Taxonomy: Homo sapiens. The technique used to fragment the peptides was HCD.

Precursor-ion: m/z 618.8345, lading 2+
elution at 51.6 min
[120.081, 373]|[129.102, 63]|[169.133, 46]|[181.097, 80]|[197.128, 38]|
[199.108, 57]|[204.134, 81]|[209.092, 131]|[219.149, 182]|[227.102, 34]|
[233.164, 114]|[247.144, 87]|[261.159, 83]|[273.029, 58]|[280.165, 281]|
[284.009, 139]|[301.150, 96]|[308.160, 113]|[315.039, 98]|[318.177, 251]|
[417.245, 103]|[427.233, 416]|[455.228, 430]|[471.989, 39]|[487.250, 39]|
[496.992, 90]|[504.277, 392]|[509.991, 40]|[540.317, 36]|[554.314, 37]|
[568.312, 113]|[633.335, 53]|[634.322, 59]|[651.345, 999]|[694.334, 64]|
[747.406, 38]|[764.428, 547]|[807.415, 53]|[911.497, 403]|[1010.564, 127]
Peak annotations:
| m/z | ion |
|---|---|
| 651.345 | y6 |
| 764.428 | y7 |
| 455.228 | b4-H2O |
| 911.497 | y8 |
| 504.277 | y5 |
| 120.081 | imm. F |
| 318.177 | y3 |
| 219.149 | internal VF-CO |
| 209.092 | b2-H2O |
| 1010.564 | y9 |
| 233.164 | internal FL-CO |
| 308.160 | b3-H2O |
| 568.312 | b5-H2O |
| 417.245 | y4 |
| 301.150 | y3-NH3 |
| 247.144 | internal VF |
| 261.159 | internal FL |
| 204.134 | y2 |
| 129.102 | y1-H2O |
| 634.322 | y6-NH3 |
| 199.108 | a2 |
| 633.335 | y6-H2O |
| 169.133 | internal PV-CO |
| 487.250 | y5-NH3 |
| 197.128 | internal PV |
| 747.406 | y7-NH3 |
| 554.314 | y10++ |
| 227.102 | b2 |
Peptide candidates: {"EPVFLFSVNGK": "99%"}
Mods: none | Calculated monoisotopic mass: 1235.6550 Da | Explained intensity: 79% | Bonds covered: 9 of 10 | Measured neutral mass: 1235.654 Da | Order not shown by the fragments: G10-K11